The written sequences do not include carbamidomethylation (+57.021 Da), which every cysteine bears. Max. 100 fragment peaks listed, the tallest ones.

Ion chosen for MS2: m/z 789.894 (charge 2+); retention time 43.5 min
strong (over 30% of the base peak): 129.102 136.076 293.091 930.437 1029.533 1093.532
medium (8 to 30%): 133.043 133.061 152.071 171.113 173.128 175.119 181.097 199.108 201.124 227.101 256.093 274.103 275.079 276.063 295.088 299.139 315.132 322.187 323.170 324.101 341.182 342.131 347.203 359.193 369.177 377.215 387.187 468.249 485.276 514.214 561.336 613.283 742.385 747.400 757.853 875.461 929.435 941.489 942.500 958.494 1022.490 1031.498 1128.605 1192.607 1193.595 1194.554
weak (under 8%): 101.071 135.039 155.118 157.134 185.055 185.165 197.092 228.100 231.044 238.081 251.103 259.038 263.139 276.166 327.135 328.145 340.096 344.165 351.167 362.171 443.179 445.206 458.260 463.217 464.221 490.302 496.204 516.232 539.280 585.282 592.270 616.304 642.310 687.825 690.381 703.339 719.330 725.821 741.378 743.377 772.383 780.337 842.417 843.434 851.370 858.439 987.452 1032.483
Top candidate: EGSIVAM(+15.99)QGEALTTR, 99%
Monoisotopic mass: 1577.7719 Da
Share of listed intensity explained: 30%
Cleavages seen: 12 of 14
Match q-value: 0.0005
Precursor neutral mass: 1577.773 Da
Interpreted peaks: 175.12 = y1 | 276.17 = y2 | 377.22 = y3 | 490.30 = y4 | 561.34 = y5 | 690.38 = y6 | 747.40 = y7 | 875.46 = y8 | 1022.49 = y9 | 1093.53 = y10 | 1192.61 = y11 | 274.10 = b3 | 387.19 = b4 | 858.44 = y8-17 | 958.49 = y9-64 | 1029.53 = y10-64 | 1128.61 = y11-64 | 256.09 = b3-18 | 369.18 = b4-18 | 468.25 = b5-18 | 539.28 = b6-18 | 359.19 = a4 | 315.13 = QGE internal | 101.07 = Q immonium

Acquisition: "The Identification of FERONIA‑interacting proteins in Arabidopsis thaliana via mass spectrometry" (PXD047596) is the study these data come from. The sample was obtained from Arabidopsis thaliana. The digest was prepared with trypsin. MS2 spectra: HCD, acquired on Q Exactive HF-X.